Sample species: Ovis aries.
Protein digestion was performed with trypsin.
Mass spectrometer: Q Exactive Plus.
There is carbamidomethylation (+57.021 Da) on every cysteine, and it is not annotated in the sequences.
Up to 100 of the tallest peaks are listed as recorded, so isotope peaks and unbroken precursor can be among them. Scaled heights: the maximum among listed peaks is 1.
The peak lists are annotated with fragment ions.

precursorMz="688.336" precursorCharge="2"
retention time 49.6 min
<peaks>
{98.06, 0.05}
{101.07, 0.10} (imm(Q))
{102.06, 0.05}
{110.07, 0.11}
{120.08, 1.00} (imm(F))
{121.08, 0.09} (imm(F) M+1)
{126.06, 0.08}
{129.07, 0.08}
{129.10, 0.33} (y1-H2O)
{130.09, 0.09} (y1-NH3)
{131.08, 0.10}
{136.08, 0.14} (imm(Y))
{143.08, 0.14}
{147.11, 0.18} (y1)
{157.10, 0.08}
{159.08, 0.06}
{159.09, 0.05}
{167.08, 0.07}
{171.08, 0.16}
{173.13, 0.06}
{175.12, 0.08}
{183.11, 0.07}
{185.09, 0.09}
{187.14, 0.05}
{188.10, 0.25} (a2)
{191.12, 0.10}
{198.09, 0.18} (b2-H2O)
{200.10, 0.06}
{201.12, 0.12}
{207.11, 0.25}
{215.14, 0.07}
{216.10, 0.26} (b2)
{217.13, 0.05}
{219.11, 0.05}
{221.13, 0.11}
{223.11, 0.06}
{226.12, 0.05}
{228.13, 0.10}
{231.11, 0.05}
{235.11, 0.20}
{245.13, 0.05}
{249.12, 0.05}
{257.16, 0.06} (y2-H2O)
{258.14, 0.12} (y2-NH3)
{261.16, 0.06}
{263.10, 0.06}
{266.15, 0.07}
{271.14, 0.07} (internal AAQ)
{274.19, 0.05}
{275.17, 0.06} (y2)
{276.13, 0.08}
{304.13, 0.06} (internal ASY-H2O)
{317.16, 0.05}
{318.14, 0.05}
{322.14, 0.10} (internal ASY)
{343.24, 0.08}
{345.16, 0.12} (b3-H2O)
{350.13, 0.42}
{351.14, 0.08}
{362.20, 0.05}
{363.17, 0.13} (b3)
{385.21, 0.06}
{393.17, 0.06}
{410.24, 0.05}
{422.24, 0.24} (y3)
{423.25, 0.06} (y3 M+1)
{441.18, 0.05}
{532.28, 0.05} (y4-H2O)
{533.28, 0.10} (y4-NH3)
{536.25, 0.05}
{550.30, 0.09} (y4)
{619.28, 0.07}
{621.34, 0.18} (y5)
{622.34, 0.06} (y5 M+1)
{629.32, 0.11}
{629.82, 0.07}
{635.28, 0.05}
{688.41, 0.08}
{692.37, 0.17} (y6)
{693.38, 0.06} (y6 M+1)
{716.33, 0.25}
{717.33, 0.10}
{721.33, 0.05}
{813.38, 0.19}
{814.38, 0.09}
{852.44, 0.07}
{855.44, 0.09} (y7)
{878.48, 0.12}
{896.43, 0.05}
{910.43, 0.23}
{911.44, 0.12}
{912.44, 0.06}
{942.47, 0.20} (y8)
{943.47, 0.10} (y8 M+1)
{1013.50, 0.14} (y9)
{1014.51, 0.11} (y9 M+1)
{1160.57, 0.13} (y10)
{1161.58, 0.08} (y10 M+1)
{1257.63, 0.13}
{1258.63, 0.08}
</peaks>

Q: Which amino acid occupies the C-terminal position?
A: K, that is, lysine.

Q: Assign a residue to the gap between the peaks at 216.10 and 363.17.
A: Spacing 147.07 -> phenylalanine (F), residue mass 147.07.

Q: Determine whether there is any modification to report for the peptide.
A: No, there is none to report.

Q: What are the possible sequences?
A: NTFASYAAQFQK
ID confidence: very high

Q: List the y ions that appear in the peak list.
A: y1, y2, y3, y4, y5, y6, y7, y8, y9 and y10.

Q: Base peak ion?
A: m/z: 120.08 | Ion: imm(F) | Description: the immonium ion of phenylalanine